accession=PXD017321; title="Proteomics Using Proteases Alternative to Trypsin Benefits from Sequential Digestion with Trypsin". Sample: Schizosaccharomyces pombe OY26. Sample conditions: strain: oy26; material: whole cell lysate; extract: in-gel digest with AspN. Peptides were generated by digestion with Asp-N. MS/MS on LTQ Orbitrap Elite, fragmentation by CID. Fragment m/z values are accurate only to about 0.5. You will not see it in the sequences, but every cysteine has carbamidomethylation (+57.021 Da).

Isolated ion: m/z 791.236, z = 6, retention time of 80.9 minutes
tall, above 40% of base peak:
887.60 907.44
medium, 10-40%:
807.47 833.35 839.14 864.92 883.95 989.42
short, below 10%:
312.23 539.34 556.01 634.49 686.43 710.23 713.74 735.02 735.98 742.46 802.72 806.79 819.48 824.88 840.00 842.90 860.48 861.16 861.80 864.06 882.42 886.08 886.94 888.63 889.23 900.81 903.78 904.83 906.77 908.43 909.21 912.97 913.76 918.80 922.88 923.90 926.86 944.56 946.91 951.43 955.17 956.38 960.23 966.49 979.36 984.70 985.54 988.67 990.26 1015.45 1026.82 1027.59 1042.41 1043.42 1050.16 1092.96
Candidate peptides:
1) DPVLQVRTFSYPDTHRHRLGANFEQIPVNSPKCPVFNYSR - fairly confident, 90%
Elemental formula: C212H321N63O60S; Theoretical neutral mass: 4741.3724 Da; Bond coverage: 4 of 39; Protein: Catalase (cta1, P55306); Protein positions: 334-373; Precursor neutral mass: 4741.372 Da; Order taken from the database: D1-Q25, P27-C33, P34-V35, F36-R40
Labelled peaks: 686.43 (y5+) | 833.35 (y14++) | 882.42 (y7+) | 989.42 (b25+++)